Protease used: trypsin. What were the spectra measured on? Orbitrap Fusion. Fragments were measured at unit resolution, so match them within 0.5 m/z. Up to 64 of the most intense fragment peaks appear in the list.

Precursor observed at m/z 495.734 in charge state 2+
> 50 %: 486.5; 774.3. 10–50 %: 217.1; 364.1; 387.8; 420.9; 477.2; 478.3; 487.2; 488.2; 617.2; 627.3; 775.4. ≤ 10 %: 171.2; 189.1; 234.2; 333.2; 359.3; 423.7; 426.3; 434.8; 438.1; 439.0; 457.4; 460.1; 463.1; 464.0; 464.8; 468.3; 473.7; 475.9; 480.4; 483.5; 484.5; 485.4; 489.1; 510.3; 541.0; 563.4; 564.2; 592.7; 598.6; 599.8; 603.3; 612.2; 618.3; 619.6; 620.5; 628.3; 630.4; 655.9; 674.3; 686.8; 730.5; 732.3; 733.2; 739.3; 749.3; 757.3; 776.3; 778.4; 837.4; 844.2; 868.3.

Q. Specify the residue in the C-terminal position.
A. Residue: lysine (K).

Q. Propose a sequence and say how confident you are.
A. TDFMYVSK (95%)

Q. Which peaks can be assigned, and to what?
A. a2+ (189.1) | b2+ (217.1) | y2+ (234.2) | y3+ (333.2) | b3+ (364.1) | y6++ (387.8) | b4-H2O+ (477.2) | y4-H2O+ (478.3) | precursor-H2O++ (486.5) | y5+ (627.3) | b6-H2O+ (739.3) | b6+ (757.3) | y6+ (774.3) | y6+ isotope (775.4) | b7+ (844.2)

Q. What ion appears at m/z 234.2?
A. The peak at m/z 234.2 comes from y2+, that is, the last 2 residues (SK), charge 1+.

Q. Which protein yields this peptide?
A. Branched-chain-amino-acid aminotransferase (KP509_24G004000, A0A8T2RS54), residues 92 to 99.